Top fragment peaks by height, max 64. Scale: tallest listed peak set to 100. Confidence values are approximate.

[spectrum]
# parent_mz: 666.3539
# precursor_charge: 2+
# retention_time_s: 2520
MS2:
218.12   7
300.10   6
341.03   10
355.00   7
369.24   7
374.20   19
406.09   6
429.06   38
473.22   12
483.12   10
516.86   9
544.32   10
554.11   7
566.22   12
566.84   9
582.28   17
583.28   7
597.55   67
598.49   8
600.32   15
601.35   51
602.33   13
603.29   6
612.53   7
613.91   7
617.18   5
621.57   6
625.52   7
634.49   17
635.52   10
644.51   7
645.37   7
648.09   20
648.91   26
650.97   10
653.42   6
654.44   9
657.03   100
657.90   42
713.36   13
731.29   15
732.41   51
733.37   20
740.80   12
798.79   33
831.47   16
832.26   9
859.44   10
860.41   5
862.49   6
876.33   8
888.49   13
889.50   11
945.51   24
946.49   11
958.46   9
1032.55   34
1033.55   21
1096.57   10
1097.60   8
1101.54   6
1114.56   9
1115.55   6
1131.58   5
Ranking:
1. EAVSGGVMGAVGVAK | very strong, 99%
Modifications: none; Molecular formula: C56H98N16O19S; Calculated monoisotopic mass: 1330.6915 Da; Precursor error: +1.3 ppm; Explained intensity: 57%; Cleavages seen: 11 of 14; From protein: Perilipin-4 (Plin4, O88492); Taxon: Mus musculus; Order taken from the database: E1-A2, G12-V13, A14-K15
Peak assignments: y2 at 218.12, y4 at 374.20, y6 at 544.32, y7 at 601.35, y8 at 732.41, y9 at 831.47, y10 at 888.49, y11 at 945.51, y12 at 1032.55, y12^2 at 516.86, y13 at 1131.58, y13^2 at 566.22, b3 at 300.10, b7 at 600.32, b8 at 731.29, b10 at 859.44, b11 at 958.46, b13 at 1114.56, b4-H2O at 369.24, b6-H2O at 483.12, b7-H2O at 582.28, b8-H2O at 713.36, b13-H2O at 1096.57, y5 or a6 at 473.22, prec-H2O^2 at 657.03, b7-H2O isotope at 583.28, y7 isotope at 602.33, y8 isotope at 733.37, b10 isotope at 860.41, y11 isotope at 946.49, y12 isotope at 1033.55, b13-H2O isotope at 1097.60, b13 isotope at 1115.55

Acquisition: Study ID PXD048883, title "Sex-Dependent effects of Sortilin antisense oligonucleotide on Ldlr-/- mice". Sample origin: Mus musculus. Aortic arches bead-homogenized, digested with the iST kit (30 µg protein); label-free nanoLC-MS/MS on C18 (90 min gradient) with an Orbitrap Fusion Lumos, top-speed CID and ion-trap MS/MS. Recorded for this sample: material: aortic arch; genotype: Ldlr knockout; medium: high-fat diet; time: 15 weeks of treatment; treatment: control antisense oligonucleotide (ASO-CT). The protein sample was treated with trypsin for digestion. MS2 spectra: CID, acquired on Orbitrap Fusion Lumos. Fragments were measured at unit resolution, so match them within 0.5 m/z.